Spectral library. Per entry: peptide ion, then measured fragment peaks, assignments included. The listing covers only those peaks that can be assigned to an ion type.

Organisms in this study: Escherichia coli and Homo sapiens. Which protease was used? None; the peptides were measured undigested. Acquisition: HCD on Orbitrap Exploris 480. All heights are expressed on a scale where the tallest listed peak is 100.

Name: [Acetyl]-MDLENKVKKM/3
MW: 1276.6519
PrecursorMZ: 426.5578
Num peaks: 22
146.064 100 a1
150.059 11 y1
174.058 47 b1
261.128 5 y2-NH3
278.154 28 y2
342.215 6 internal NKV
356.268 6 internal KVK
358.160 8 internal DLE
372.190 5 internal ENK
374.232 9 y6 2+
406.249 16 y3
429.747 16 y7-H2O 2+
438.752 14 y7 2+
471.255 9 internal ENKV
495.294 22 y8 2+
505.319 8 y4
543.801 8 y9-H2O 2+
544.298 13 y9-NH3 2+
552.808 60 y9 2+
633.407 5 y5
747.456 20 y6
876.496 23 y7
ID confidence: 0.99

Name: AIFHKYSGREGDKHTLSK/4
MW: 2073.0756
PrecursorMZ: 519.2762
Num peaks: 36
110.071 58 imm. H
120.081 49 imm. F
129.102 100 y1-H2O
130.086 14 y1-NH3
136.076 24 imm. Y
147.113 15 y1
157.134 89 a2
185.129 25 b2
234.144 24 y2
257.139 15 internal FH-CO
266.161 11 internal HK
285.135 39 internal FH
293.171 22 y5 2+
357.219 20 y6 2+
448.276 21 y4
469.251 9 b4
473.249 13 y16 4+
473.498 19 y16 4+ 13C
473.747 19 y16 4+ 13C2
514.774 16 parent-H2O 4+
515.021 20 parent-NH3 4+
567.316 9 y5-H2O
576.291 16 internal FHKY
581.636 33 y15 3+
585.338 20 y5
630.659 39 y16 3+
630.995 52 y16 3+ 13C
643.334 9 b17 3+
657.832 14 y12 2+
681.331 37 b12 2+
730.361 11 y13-H2O 2+
739.375 28 y13 2+
745.376 11 b13 2+
794.414 9 y14-H2O 2+
794.920 11 y14-NH3 2+
803.421 30 y14 2+
ID confidence: 0.99

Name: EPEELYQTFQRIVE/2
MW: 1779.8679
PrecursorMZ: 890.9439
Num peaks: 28
120.081 70 imm. F
136.076 78 imm. Y
148.061 14 y1
185.165 16 internal IV-CO
199.108 25 a2
209.092 28 b2-H2O
213.160 11 internal IV
227.103 22 b2
241.082 39 internal EE-H2O
259.093 79 internal EE
338.135 54 b3-H2O
354.169 14 internal EEL-H2O
356.146 18 b3
372.177 17 internal EEL
467.178 100 b4-H2O
485.188 12 b4
516.321 22 y4
533.284 13 internal TFQR
534.256 11 internal ELYQ
580.262 55 b5-H2O
598.269 14 b5
644.378 26 y5
791.445 37 y6
1003.528 21 y8-NH3
1020.550 70 y8
1183.613 87 y9
1296.694 35 y10
1425.740 12 y11
ID confidence: 0.99